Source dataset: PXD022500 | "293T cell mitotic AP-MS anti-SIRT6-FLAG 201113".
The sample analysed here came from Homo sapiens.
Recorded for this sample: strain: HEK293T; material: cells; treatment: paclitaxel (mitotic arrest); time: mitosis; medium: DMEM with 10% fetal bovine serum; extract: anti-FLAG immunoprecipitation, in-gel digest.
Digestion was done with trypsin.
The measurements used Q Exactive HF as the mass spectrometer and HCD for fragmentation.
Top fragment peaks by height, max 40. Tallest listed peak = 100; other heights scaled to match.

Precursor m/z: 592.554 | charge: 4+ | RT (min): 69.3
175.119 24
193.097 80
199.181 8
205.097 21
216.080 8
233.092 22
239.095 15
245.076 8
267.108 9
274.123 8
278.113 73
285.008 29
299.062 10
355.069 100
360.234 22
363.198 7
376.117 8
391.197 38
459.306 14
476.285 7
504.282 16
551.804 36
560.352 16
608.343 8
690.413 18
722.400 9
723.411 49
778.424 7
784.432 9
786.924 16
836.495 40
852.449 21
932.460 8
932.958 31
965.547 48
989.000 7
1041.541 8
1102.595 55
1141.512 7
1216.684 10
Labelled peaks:
175.119: y1
360.234: y3
459.306: y4
560.352: y5
723.411: y6
836.495: y7
965.547: y8
1102.595: y9
551.804: y9++
608.343: y10++
722.400: y12++
786.924: y13++
852.449: y14++
932.460: y15++
989.000: y16++
278.113: b2
391.197: b3
504.282: b4
193.097: a1
363.198: a3
476.285: a4
245.076: int ED
267.108: int HE
274.123: int IC(+57.02)
376.117: int MED
Suggested sequence: (+57.02)-YGIIC(+57.02)MEDLIHEIYTVGKR
Match confidence: favoured, 70%
Measured neutral mass: 2366.187 Da